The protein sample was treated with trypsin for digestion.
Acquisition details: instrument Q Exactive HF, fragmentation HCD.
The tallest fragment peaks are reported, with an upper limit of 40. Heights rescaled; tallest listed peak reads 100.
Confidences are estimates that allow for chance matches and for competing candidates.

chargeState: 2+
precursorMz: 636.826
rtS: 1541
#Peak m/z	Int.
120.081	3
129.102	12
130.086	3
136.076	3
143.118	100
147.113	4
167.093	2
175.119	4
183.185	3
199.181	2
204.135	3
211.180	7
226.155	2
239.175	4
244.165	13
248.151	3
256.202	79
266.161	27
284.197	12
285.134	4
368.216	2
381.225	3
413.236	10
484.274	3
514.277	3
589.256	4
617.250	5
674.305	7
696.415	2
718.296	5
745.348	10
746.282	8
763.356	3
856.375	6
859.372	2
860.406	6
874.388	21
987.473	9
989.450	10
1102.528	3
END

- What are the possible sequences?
    (cam)-LLEAC(cam)TFHKP (confidence 0.90)

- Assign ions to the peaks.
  {"120.081": "imm F", "143.118": "a1", "226.155": "y2-H2O", "244.165": "y2", "256.202": "a2", "266.161": "int(HK)", "284.197": "b2", "285.134": "int(FH)", "381.225": "y3", "413.236": "b3", "484.274": "b4", "514.277": "int(TFHK)", "745.348": "b6", "860.406": "y7", "989.450": "y8", "1102.528": "y9"}

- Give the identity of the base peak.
  The peak at m/z 143.118 comes from a1, that is, the first residue (L), charge 1+, minus CO.

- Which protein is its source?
  Serotransferrin (TF, Q29443, Bos taurus), residues 695 to 704.

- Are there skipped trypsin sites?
  No.